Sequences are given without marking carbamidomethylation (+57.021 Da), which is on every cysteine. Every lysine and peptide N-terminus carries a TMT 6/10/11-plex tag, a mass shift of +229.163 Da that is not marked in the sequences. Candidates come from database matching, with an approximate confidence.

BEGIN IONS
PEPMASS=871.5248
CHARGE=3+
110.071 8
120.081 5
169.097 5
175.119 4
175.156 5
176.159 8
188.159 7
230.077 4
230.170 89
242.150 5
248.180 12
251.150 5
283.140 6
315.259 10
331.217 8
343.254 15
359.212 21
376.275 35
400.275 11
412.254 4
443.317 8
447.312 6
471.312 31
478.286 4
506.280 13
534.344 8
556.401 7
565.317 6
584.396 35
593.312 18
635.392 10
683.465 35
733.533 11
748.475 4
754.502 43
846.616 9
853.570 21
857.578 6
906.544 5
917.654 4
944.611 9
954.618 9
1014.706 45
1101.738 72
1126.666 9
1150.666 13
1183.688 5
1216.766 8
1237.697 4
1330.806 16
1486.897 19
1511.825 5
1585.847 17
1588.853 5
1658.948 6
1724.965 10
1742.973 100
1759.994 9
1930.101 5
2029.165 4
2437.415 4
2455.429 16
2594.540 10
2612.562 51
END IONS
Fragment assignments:
* 376.275 = y1 +K
* 733.533 = y2 +K
* 846.616 = y3 +L
* 917.654 = y4 +A
* 1014.706 = y5 +P
* 1101.738 = y6 +S
* 1216.766 = y7 +D
* 1330.806 = y8 +N
* 1486.897 = y10 +GV
* 1658.948 = y12 +GD
* 1759.994 = y13 +T
* 1930.101 = y15 +AV
* 2029.165 = y16 +V
* 343.254 = b1 +L
* 400.275 = b2 +G
* 471.312 = b3 +A
* 584.396 = b4 +I
* 683.465 = b5 +V
* 754.502 = b6 +A
* 853.570 = b7 +V
* 954.618 = b8 +T
* 1126.666 = b10 +GD
* 1183.688 = b11 +G
* 1511.825 = b14 +VND
* 1742.973 = y13-NH3
* 315.259 = a1
* 443.317 = a3
* 556.401 = a4
* 2612.562 = prec
* 169.097 = PA internal
* 230.077 = ND internal
* 242.150 = GAI internal
* 230.170 = tag ion
Interpretation: LGAIVAVTGDGVNDSPALKK
Probability correct: 0.99
Close rivals: none found
Modifications: only the fixed ones; Matched intensity: 74%; Cleavages seen: 18 of 19; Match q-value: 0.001; Organism: Homo sapiens; Observed mass: 2611.553 Da

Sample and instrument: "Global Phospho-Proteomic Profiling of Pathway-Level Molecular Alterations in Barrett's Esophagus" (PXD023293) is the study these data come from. Organism: Homo sapiens. The digest was prepared with trypsin. Recorded on Q Exactive HF-X. Peaks come from MaxQuant's processed lists, in which most multiply charged fragments are given as 1+.